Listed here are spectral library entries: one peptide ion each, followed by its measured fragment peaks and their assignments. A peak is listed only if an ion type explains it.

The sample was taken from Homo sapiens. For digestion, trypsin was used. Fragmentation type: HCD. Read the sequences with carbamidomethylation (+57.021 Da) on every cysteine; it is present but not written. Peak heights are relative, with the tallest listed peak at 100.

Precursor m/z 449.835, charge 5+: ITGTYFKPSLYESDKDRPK
#1 120.081 / 24.5 [Imm-F]
#2 129.102 / 82.4 [y1-H2O]
#3 131.081 / 18.1 [internal TG-CO]
#4 136.075 / 100.0 [Imm-Y]
#5 159.076 / 19.1 [internal TG]
#6 187.144 / 21.8 [a2]
#7 215.139 / 13.9 [b2]
#8 237.123 / 12.5 [internal TY-CO]
#9 244.165 / 16.5 [y2]
#10 265.117 / 14.2 [internal TY]
#11 276.170 / 12.5 [internal FK]
#12 322.197 / 15.0 [y5(2+)]
#13 400.267 / 14.6 [y3]
#14 423.227 / 34.9 [y7(2+)]
#15 478.742 / 28.8 [y8-H2O(2+)]
#16 487.747 / 20.2 [y8(2+)]
#17 515.294 / 22.4 [y4]
#18 569.279 / 32.8 [y9(2+)]
#19 624.987 / 24.2 [y15(3+)]
#20 643.389 / 17.1 [y5]
#21 669.335 / 14.3 [y11(2+)]
#22 677.674 / 13.4 [y17(3+)]
#23 708.858 / 12.6 [y12-H2O(2+)]
#24 717.863 / 84.2 [y12(2+)]
#25 718.364 / 87.9 [y12(2+)+i]
#26 781.909 / 15.3 [y13(2+)]
#27 845.448 / 18.2 [y7]
Confidence in the match: almost certain, 99%

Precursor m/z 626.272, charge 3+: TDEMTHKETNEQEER
#1 175.119 / 21.8 [y1]
#2 189.087 / 38.8 [a2]
#3 217.083 / 100.0 [b2]
#4 217.103 / 7.8 [y3(2+)]
#5 239.114 / 19.6 [internal TH]
#6 245.077 / 17.3 [internal DE]
#7 266.161 / 7.6 [internal HK]
#8 304.162 / 40.7 [y2]
#9 346.125 / 41.7 [b3]
#10 433.207 / 19.3 [y3]
#11 537.233 / 6.3 [b9(2+)]
#12 544.244 / 6.8 [y4-NH3]
#13 554.246 / 16.6 [y13(3+)]
#14 561.263 / 36.1 [y4]
#15 581.773 / 22.8 [y9(2+)]
#16 592.590 / 8.3 [y14(3+)]
#17 620.272 / 32.1 [p-H2O(3+)]
#18 650.299 / 47.1 [y10(2+)]
#19 690.304 / 34.7 [y5]
#20 691.819 / 7.8 [y11-H2O(2+)]
#21 700.822 / 60.1 [y11(2+)]
#22 757.335 / 8.8 [y12-H2O(2+)]
#23 766.340 / 47.5 [y12(2+)]
#24 804.350 / 25.1 [y6]
#25 821.863 / 44.2 [y13-H2O(2+)]
#26 822.358 / 51.7 [y13-NH3(2+)]
#27 830.869 / 66.5 [y13(2+)]
#28 879.375 / 6.4 [y14-H2O(2+)]
#29 879.875 / 8.1 [y14-NH3(2+)]
#30 888.375 / 40.9 [y14(2+)]
#31 905.402 / 32.7 [y7]
#32 1034.442 / 51.5 [y8]
#33 1162.534 / 30.5 [y9]
Confidence in the match: almost certain, 99%

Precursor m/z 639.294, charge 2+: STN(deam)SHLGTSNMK
#1 104.054 / 28.2 [Imm-M]
#2 110.072 / 36.5 [Imm-H]
#3 129.103 / 48.0 [y1-H2O]
#4 130.087 / 26.6 [y1-NH3]
#5 147.113 / 49.8 [y1]
#6 161.093 / 17.2 [a2]
#7 171.077 / 16.7 [b2-H2O]
#8 189.088 / 21.1 [b2]
#9 225.099 / 18.9 [internal SH]
#10 278.154 / 33.6 [y2]
#11 286.104 / 15.0 [b3-H2O]
#12 304.114 / 12.7 [b3]
#13 338.184 / 7.0 [internal SHL]
#14 340.128 / 7.4 [internal N(deam)SH]
#15 444.226 / 28.2 [y8(2+)]
#16 479.231 / 16.1 [y4]
#17 487.741 / 33.6 [y9(2+)]
#18 500.213 / 18.5 [a5]
#19 510.198 / 20.0 [b5-H2O]
#20 528.207 / 36.4 [b5]
#21 536.247 / 6.9 [y10-H2O(2+)]
#22 545.255 / 26.5 [y10(2+)]
#23 580.277 / 7.5 [y5]
#24 623.278 / 13.7 [b6-H2O]
#25 630.292 / 33.6 [p-H2O(2+)]
#26 630.785 / 27.0 [p-NH3(2+)]
#27 637.299 / 100.0 [y6]
#28 750.384 / 71.1 [y7]
#29 887.439 / 25.8 [y8]
#30 1000.440 / 26.2 [b10]
#31 1089.498 / 15.1 [y10]
#32 1131.469 / 12.6 [b11]
Confidence in the match: almost certain, 99%